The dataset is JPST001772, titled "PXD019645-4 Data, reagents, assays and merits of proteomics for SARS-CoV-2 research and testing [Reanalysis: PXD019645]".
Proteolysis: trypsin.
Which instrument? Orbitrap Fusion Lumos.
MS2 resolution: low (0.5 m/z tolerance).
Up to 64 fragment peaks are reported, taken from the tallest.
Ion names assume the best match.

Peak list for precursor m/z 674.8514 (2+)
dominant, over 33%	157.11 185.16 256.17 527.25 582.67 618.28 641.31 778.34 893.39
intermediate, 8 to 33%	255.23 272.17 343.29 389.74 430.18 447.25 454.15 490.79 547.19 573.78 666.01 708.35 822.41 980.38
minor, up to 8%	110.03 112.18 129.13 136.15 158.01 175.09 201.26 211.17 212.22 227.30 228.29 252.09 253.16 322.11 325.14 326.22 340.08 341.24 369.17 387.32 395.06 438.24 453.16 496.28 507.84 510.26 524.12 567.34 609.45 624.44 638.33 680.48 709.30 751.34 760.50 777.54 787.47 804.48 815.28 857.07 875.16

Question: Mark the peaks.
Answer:
m/z 175.09: y1 +R
m/z 272.17: y2 +P
m/z 343.29: y3 +A
m/z 430.18: y4 +S
m/z 527.25: y5 +P
m/z 641.31: y6 +N
m/z 778.34: y7 +H
m/z 389.74: y7^2+
m/z 893.39: y8 +D
m/z 447.25: y8^2+
m/z 980.38: y9 +S
m/z 490.79: y9^2+
m/z 547.19: y10^2+ +L
m/z 582.67: y11^2+ +A
m/z 618.28: y12^2+ +A
m/z 185.16: b2 +LA
m/z 256.17: b3 +A
m/z 369.17: b4 +L
m/z 708.35: b7 +SDH
m/z 822.41: b8 +N
m/z 325.14: y3-H2O
m/z 510.26: y5-NH3
m/z 573.78: y11-H2O^2+
m/z 438.24: b5-H2O
m/z 804.48: b8-H2O
m/z 228.29: a3
m/z 341.24: a4
m/z 157.11: a2 or y1-H2O
m/z 666.01: p-H2O^2+
m/z 110.03: imm(H)

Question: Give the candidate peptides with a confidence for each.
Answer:
1. LAALSDHNPSAPR: near certain

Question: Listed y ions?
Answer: y1, y2, y3, y4, y5, y6, y7, y8, y9, y10, y11 and y12.